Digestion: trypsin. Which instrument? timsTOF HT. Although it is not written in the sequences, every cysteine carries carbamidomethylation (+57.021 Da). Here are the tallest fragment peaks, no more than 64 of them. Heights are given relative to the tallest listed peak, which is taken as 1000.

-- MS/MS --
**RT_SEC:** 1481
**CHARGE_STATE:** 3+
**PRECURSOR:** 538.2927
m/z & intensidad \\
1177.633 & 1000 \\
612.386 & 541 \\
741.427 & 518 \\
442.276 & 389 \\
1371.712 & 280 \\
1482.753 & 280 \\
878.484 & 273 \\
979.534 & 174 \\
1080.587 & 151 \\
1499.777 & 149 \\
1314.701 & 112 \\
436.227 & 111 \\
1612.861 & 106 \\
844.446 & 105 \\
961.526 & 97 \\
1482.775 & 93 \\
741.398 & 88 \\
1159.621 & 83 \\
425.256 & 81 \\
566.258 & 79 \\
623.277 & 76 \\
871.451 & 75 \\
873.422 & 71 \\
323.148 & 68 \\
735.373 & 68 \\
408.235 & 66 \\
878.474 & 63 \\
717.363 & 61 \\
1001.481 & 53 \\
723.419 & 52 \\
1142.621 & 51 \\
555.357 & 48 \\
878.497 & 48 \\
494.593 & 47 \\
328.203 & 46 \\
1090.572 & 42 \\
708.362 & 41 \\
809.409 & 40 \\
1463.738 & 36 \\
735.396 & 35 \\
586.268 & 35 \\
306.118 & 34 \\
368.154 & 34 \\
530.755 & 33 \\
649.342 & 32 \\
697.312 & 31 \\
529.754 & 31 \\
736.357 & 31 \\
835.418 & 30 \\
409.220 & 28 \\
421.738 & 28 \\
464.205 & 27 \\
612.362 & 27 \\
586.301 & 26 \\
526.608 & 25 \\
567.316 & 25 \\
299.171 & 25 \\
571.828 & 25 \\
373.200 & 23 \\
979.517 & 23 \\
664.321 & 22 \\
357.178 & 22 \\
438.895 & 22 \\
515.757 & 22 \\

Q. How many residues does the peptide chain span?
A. The peptide has 15 residues.

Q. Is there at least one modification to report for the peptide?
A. Nope.

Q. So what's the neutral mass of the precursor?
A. It is 1611.856 Da, since (m/z − 1.00728) × 3 gives that value.

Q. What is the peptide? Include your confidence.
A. LQGHPTTHEGLPGIR (prob. 0.99)

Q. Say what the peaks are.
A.
mz,ion
1177.633,y11
612.386,y6
741.427,y7
442.276,y4
1371.712,y13
1482.753,y14-NH3
878.484,y8
979.534,y9
1080.587,y10
1499.777,y14
1314.701,y12
436.227,b4
1612.861,parent
961.526,y9-H2O
741.398,y14-H2O++
1159.621,y11-H2O
425.256,y4-NH3
566.258,internal PTTHE
623.277,internal PTTHEG
323.148,internal QGH
735.373,b7
408.235,a4
717.363,b7-H2O
1001.481,b9
723.419,y7-H2O
555.357,y5
328.203,y3-NH3
368.154,internal THE
649.342,y12-NH3++
529.754,b10++
586.301,b11++
299.171,b3

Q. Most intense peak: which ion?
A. For m/z 1177.633, the assignment is y11: the last 11 residues (PTTHEGLPGIR), charge 1+.

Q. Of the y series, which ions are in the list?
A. y4, y5, y6, y7, y8, y9, y10, y11, y12, y13 and y14.

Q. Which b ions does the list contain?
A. b3, b4, b7, b9, b10 and b11.

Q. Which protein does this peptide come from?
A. Transketolase (D1632_15330, A0A3M7L8K1), residues 101 to 115 (shared; other genes: 1).